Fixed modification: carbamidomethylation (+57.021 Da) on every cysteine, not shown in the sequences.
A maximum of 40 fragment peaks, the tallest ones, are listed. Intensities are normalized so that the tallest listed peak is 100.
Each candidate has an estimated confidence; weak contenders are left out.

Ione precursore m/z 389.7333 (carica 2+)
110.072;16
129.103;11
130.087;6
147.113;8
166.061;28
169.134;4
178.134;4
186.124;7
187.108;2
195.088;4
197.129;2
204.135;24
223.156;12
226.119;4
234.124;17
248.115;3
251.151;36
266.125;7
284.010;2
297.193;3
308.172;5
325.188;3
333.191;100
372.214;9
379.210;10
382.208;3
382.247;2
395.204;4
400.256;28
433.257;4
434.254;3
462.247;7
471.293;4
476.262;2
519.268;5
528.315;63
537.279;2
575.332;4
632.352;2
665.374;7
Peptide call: IHGAPVGK, 99%
Elemental formula: C35H59N11O9 | Precursor mass error: +3.0 ppm | Explained intensity: 80% | Backbone bonds with an ion: 7 of 7 | Protein match: Structural maintenance of chromosomes protein 1A (SMC1A, Q14683) | Species: Homo sapiens | Stretches of unproven order: none
Fragment matches: 333.191 (y7++) | 528.315 (y6) | 251.151 (b2) | 400.256 (y4) | 204.135 (y2) | 110.072 (H immonium) | 223.156 (a2) | 129.103 (y1-H2O) | 379.210 (b4) | 147.113 (y1) | 665.374 (y7) | 186.124 (y2-H2O) | 266.125 (internal HGA) | 130.087 (y1-NH3) | 308.172 (b3) | 226.119 (internal GAP) | 471.293 (y5) | 195.088 (internal HG) | 575.332 (b6) | 169.134 (internal PV-CO) | 325.188 (internal GAPV) | 187.108 (y2-NH3) | 476.262 (b5) | 632.352 (b7) | 197.129 (internal PV) | 382.247 (y4-H2O)

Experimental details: Sampled organism(s): Homo sapiens. The fragments were produced by HCD.